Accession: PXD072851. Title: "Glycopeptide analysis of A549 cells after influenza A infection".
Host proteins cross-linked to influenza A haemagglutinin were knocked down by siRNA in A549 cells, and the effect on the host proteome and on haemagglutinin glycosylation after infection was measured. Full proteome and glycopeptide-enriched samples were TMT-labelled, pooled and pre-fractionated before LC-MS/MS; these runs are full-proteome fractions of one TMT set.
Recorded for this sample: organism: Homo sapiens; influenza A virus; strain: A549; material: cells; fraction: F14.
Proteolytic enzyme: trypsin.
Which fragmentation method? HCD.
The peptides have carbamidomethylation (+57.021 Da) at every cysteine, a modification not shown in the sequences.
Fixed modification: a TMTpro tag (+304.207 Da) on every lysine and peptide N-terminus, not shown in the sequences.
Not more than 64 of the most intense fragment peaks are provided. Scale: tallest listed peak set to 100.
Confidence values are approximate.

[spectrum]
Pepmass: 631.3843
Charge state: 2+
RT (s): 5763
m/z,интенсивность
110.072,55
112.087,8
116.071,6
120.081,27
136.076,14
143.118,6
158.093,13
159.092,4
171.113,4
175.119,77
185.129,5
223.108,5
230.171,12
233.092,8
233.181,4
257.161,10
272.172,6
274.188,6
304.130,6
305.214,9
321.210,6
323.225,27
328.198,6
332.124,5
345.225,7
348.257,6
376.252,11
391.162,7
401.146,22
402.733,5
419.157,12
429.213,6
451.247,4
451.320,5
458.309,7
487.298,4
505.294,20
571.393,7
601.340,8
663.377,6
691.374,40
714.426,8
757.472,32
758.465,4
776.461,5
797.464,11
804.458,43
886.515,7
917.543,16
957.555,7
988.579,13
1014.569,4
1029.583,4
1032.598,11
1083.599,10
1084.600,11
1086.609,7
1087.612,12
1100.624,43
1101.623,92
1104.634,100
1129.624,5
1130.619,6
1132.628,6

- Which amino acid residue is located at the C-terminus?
  Arginine (R)

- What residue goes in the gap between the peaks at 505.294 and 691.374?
  Between the peaks lies a gap of 186.080, matching tryptophan (W), for which the residue mass is 186.079.

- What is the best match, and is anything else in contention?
  AEWLLAVR (confidence 99%)

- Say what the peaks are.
  112.087 = imm R-NH3; 158.093 = y1-NH3; 159.092 = imm W; 175.119 = y1; 257.161 = y2-NH3; 274.188 = y2; 305.214 = cleaved tag; 328.198 = y3-NH3; 345.225 = y3; 348.257 = a1; 376.252 = b1; 429.213 = int. EWL; 458.309 = y4; 505.294 = b2; 571.393 = y5; 663.377 = a3; 691.374 = b3; 757.472 = y6; 776.461 = a4; 804.458 = b4; 886.515 = y7; 917.543 = b5; 988.579 = b6

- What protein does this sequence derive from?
  L-aminoadipate-semialdehyde dehydrogenase-phosphopantetheinyl transferase (AASDHPPT, Q9NRN7, Homo sapiens), residues 31 to 38.

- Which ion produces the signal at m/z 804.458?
  The peak at m/z 804.458 belongs to b4, i.e. the first 4 residues (AEWL), charge 1+.